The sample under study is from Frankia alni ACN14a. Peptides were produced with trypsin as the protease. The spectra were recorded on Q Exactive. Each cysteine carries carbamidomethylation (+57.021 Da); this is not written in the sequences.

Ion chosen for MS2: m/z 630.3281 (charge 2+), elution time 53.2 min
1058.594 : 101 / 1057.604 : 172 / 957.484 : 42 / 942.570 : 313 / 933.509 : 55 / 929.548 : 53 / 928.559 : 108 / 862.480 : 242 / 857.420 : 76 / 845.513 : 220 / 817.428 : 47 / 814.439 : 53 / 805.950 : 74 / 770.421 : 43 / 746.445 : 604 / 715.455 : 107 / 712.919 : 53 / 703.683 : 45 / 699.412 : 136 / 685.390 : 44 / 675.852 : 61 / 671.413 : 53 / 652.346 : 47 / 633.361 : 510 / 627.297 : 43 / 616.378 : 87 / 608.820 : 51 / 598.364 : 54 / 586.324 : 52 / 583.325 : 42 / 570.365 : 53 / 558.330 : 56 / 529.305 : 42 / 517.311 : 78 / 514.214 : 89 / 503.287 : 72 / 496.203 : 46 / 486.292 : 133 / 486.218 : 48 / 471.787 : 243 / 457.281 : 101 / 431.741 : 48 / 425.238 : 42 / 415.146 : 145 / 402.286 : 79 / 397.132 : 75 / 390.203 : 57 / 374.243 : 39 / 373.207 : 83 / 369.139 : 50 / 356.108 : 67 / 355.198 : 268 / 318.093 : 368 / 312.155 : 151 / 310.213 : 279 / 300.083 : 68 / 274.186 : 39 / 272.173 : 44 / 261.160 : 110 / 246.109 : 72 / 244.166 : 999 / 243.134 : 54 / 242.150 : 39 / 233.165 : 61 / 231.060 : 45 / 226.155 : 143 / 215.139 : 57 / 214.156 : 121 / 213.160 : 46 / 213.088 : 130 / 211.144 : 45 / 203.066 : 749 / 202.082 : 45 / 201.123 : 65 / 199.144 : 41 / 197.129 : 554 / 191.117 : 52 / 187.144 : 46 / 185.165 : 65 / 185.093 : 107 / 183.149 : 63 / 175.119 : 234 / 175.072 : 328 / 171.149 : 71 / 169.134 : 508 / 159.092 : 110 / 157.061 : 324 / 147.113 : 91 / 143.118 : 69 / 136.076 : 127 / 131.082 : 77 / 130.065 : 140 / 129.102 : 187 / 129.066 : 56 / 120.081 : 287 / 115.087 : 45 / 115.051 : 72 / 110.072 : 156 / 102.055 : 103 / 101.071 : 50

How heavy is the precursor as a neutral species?
That works out to 1258.642 Da: (m/z − 1.00728) × 2.

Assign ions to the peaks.
102.055 immonium E | 120.081 immonium F | 129.102 y1-H2O | 147.113 y1 | 169.134 internal PV-CO | 175.072 a2 | 185.093 internal DP-CO | 185.165 internal VI-CO | 197.129 internal PV | 203.066 b2 | 213.088 internal DP | 213.160 internal VI | 215.139 internal LE-CO | 226.155 y2-H2O | 231.060 internal DD | 233.165 internal IF-CO | 243.134 internal LE | 244.166 y2 | 261.160 internal IF | 300.083 b3-H2O | 310.213 internal PVI | 312.155 internal DPV | 318.093 b3 | 355.198 y3-H2O | 373.207 y3 | 374.243 internal IFL | 390.203 internal FLE | 397.132 b4-H2O | 415.146 b4 | 425.238 internal DPVI | 457.281 internal PVIF | 471.787 y8^2+ | 486.218 a5 | 486.292 y4 | 496.203 b5-H2O | 503.287 internal IFLE | 514.214 b5 | 529.305 y9^2+ | 570.365 internal PVIFL | 627.297 b6 | 633.361 y5 | 699.412 internal PVIFLE | 746.445 y6 | 845.513 y7 | 942.570 y8

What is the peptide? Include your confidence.
SDDPVIFLEPK
Estimated probability: 0.99
Looks chimeric with: QIAFNSGLEGGVVVDKVR (3+, m/z 630.01): 175.119 y1 | 242.150 b2 | 274.186 y2 | 402.286 y3 | 517.311 y4 | 616.378 y5 | 928.559 y9 | 1057.604 y10